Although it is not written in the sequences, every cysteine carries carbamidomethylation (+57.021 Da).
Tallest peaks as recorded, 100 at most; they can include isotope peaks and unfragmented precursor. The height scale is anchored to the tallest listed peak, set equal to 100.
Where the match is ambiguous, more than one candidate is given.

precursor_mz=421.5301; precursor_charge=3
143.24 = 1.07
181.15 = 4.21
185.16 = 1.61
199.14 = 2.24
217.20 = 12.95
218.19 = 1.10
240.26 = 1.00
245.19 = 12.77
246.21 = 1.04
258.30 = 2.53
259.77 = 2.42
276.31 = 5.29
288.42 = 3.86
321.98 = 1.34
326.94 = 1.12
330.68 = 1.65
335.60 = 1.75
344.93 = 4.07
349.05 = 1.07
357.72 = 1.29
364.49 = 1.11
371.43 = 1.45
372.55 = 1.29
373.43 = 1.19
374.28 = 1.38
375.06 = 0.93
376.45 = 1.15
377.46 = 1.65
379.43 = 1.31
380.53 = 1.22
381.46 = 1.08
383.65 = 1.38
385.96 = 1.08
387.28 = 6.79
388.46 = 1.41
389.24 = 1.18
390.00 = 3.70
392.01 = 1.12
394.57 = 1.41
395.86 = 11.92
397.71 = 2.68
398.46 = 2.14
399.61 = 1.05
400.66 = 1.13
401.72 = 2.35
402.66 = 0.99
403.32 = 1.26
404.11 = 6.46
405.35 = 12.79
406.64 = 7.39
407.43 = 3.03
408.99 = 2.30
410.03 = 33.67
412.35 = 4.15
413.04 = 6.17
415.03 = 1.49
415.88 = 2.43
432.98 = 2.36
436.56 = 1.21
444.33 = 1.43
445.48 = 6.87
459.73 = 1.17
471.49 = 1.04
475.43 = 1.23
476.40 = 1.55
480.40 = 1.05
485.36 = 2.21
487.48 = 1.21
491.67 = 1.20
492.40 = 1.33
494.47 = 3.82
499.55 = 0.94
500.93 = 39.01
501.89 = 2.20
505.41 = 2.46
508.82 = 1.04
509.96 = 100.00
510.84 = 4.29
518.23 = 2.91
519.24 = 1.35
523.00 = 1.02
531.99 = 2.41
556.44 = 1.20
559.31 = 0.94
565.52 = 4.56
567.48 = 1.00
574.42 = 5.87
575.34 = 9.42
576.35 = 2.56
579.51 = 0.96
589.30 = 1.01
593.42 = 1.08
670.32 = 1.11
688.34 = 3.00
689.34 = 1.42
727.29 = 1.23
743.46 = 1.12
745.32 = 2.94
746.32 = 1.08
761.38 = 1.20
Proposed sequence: DEEKGEGIEEK - very high
Calculated mass: 1261.5674 Da; Error: +0.9 ppm; Intensity explained: 55%; Backbone bonds with an ion: 7 of 10; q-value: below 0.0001; Source protein: Uncharacterized protein (CGI_10018996, K1RWS4); Location: 124-134; Measured neutral mass: 1261.568 Da
Peak identities: y9^2 (509.96) | y9-H2O^2 (500.93) | a2 (217.20) | y3 (405.35) | b2 (245.19) | y5 (575.34) | y8^2 (445.48) | y3-H2O (387.28) | y10^2 (574.42) | y2 (276.31) | y5^2 (288.42) | b9^2 (494.47) | b6 (688.34) | b7 (745.32) | y5 13C (576.35) | y2-H2O (258.30) | b6 13C (689.34) | y3-H2O 13C (388.46) | b7 13C (746.32)

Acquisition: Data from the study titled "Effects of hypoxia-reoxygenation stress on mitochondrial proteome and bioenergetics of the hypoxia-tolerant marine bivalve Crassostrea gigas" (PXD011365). organism=Magallana gigas. Conditions of this sample: material: gill mitochondria; extract: phosphoprotein-enriched mitochondrial proteins. Protease for the digest: trypsin. Low-resolution MS/MS; allow 0.5 m/z on fragment masses.